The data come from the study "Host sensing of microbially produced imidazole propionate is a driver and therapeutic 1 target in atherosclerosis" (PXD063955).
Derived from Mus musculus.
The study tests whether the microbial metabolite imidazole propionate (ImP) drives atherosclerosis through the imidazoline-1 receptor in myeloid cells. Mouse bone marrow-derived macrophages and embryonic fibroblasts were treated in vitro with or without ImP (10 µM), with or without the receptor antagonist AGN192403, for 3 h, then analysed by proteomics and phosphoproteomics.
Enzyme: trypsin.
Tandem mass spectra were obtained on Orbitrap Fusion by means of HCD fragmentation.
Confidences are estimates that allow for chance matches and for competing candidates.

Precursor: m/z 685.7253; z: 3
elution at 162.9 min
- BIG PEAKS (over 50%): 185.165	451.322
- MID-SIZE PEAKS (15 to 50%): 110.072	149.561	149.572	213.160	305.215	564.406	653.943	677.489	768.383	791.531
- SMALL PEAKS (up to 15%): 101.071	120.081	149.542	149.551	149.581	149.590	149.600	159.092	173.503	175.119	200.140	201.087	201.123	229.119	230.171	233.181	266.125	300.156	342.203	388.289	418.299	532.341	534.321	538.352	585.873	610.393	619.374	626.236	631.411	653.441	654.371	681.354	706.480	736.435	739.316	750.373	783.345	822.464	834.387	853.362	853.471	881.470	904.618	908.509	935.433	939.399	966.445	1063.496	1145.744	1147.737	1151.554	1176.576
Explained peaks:
ion	m/z
imm. Q	101.071
imm. H	110.072
a2	185.165
int EA	201.087
int VE-CO	201.123
b2	213.160
int VE	229.119
int HQ	266.125
int VEA	300.156
intact tag	305.215
b3	342.203
y1	451.322
y2	564.406
y3	677.489
y4	791.531
y5	904.618
b10	1151.554
Likeliest peptide: LVEALC(cam)AEHQINLIK(tmtpro), 0.99
Elemental formula: C85[13C]7H156N22[15N]2O26S | Precursor mass error: +1.1 ppm | Intensity explained: 50% | Bond coverage: 7 of 14 | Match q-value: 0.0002 | Order taken from the database: L1-V2, A4-Q10